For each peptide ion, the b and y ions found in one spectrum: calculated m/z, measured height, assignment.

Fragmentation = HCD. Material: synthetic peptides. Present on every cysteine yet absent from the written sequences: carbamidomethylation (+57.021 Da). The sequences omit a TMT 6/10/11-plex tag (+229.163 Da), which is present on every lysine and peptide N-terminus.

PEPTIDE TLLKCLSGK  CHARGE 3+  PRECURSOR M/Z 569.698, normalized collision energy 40
331.218 749 b1
376.276 260 y1
433.297 529 y2
444.302 669 b2
457.826 350 b4++
520.329 999 y3
537.841 450 b5++
557.386 500 b3
575.855 380 y6++
594.383 240 b6++
632.397 450 y7++
633.413 519 y4
637.899 180 b7++
666.410 80 b8++
688.939 480 y8++
793.444 809 y5
914.644 60 b4
1074.675 50 b5
1150.702 90 y6
1187.759 20 b6
1263.786 20 y7
1274.791 10 b7
1331.812 20 b8

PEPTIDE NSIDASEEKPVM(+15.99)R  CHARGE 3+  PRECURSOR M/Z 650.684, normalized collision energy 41
175.119 549 y1
322.154 10 y2
344.213 320 b1
431.245 400 b2
502.792 20 y6++
518.276 30 y4
544.329 220 b3
610.829 10 y8++
646.348 30 y9++
659.356 999 b4
703.861 10 y10++
716.888 500 b9++
730.393 240 b5
765.414 80 b10++
814.948 80 b11++
817.425 180 b6
946.468 170 b7
1075.510 230 b8
1529.821 10 b10

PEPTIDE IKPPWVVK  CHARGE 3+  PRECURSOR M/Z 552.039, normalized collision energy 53
343.254 849 b1
350.760 539 b2++
376.276 999 y1
399.286 190 b3++
429.276 10 y5++
447.812 20 b4++
475.344 779 y2
477.802 20 y6++
540.852 90 b5++
574.413 400 y3
700.512 110 b2
760.492 130 y4
857.545 140 y5
954.597 100 y6

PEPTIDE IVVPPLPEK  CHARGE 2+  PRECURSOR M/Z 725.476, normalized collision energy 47
343.254 999 b1
376.276 320 y1
442.323 829 b2
505.318 70 y2
541.391 210 b3
602.371 719 y3
715.455 70 y4
812.508 110 y5
909.561 140 y6

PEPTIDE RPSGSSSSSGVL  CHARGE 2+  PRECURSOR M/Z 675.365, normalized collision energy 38
132.102 80 y1
231.170 70 y2
386.271 100 b1
401.224 10 b6++
444.740 50 b7++
488.256 110 b8++
531.773 230 b9++
560.283 999 b10++
609.817 470 b11++
714.410 20 b5
801.442 20 b6
888.474 40 b7
964.458 20 y11
975.506 40 b8
1062.538 40 b9
1119.559 350 b10
1218.628 20 b11

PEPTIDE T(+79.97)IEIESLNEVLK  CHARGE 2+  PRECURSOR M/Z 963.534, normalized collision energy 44
376.276 999 y1
411.184 260 b1
489.360 619 y2
524.268 10 b2
588.428 260 y3
653.311 140 b3
717.471 100 y4
766.395 30 b4
831.514 160 y5
895.438 30 b5
944.598 60 y6
982.470 20 b6
1031.630 100 y7
1160.672 60 y8
1273.756 30 y9
1402.799 30 y10
1515.883 20 y11

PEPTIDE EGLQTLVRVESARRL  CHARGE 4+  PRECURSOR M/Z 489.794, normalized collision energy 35
301.690 714 y5++
359.213 143 b1
415.746 71 y7++
416.234 999 b2
433.933 71 y11+++
476.620 71 y12+++
529.318 928 b3
533.321 143 y14+++
543.331 143 y9++
563.843 143 b8++
599.873 71 y10++
650.396 143 y11++
657.377 214 b4
677.898 285 b10++
714.426 143 y12++
758.425 71 b5
799.478 71 y14++

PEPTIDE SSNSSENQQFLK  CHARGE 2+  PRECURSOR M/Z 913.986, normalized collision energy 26
317.202 220 b1
376.276 999 y1
404.234 110 b2
489.360 360 y2
518.277 210 b3
605.309 200 b4
636.428 400 y3
692.341 160 b5
764.487 250 y4
821.384 370 b6
892.545 180 y5
935.427 210 b7
1006.588 370 y6
1063.485 290 b8
1135.631 110 y7
1191.544 400 b9
1222.663 180 y8
1309.695 180 y9
1338.612 350 b10
1423.738 140 y10
1451.696 539 b11
1510.770 180 y11

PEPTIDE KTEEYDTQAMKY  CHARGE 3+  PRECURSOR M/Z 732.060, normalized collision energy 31
409.263 143 b3++
473.784 190 b4++
539.339 238 y2
555.316 95 b5++
612.829 999 b6++
663.353 238 b7++
670.380 333 y3
727.382 476 b8++
741.417 476 y4
762.901 380 b9++
828.421 95 b10++
869.475 143 y5
946.561 48 b4
970.523 285 y6
1085.550 95 y7
1224.651 143 b6
1248.613 48 y8
1325.699 48 b7

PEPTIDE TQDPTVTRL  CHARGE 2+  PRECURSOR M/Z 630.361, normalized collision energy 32
331.218 30 b1
389.251 10 y3
459.276 20 b2
564.814 70 b8++
574.303 999 b3
686.420 589 y6
772.404 30 b5
871.472 20 b6
929.505 10 y8

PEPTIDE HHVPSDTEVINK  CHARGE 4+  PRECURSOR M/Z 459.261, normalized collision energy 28
245.663 30 y2++
252.648 60 b2++
302.182 30 b3++
302.205 40 y3++
367.229 70 b1
376.276 220 y1
394.224 10 b5++
451.738 90 b6++
490.319 989 y2
502.262 110 b7++
504.288 140 b2
566.783 999 b8++
603.356 420 b3
616.317 370 b9++
702.471 20 y4
1132.558 20 b8

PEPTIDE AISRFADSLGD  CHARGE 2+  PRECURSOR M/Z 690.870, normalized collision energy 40
134.045 70 y1
191.066 100 y2
301.207 190 b1
304.150 20 y3
402.750 40 b5++
414.291 170 b2
438.269 60 b6++
495.782 999 b7++
501.323 70 b3
539.298 180 b8++
595.840 70 b9++
624.351 80 b10++
657.424 10 b4
875.530 10 b6
880.416 20 y8
967.448 40 y9
990.557 50 b7
1077.589 20 b8
1080.532 40 y10

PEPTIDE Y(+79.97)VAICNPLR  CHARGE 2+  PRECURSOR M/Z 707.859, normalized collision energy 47
175.119 999 y1
288.203 30 y2
385.256 360 y3
473.200 529 b1
499.299 100 y4
572.268 480 b2
643.305 869 b3
659.329 90 y5
756.389 290 b4
772.413 50 y6
843.451 70 y7
916.420 60 b5
942.519 60 y8
1030.463 80 b6

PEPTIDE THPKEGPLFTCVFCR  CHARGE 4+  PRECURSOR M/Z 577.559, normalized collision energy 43
175.119 529 y1
234.642 170 b2++
241.613 20 y3++
283.168 10 b3++
308.201 230 b4+++
331.218 430 b1
335.150 170 y2
351.215 240 b5+++
370.222 899 b6+++
402.573 480 b7+++
461.797 230 b4++
468.277 999 b2
482.218 519 y3
526.319 280 b5++
554.829 839 b6++
581.286 380 y4
603.356 90 b7++
659.898 200 b8++
733.432 50 b9++
741.317 360 y5
842.365 260 y6
989.433 80 y7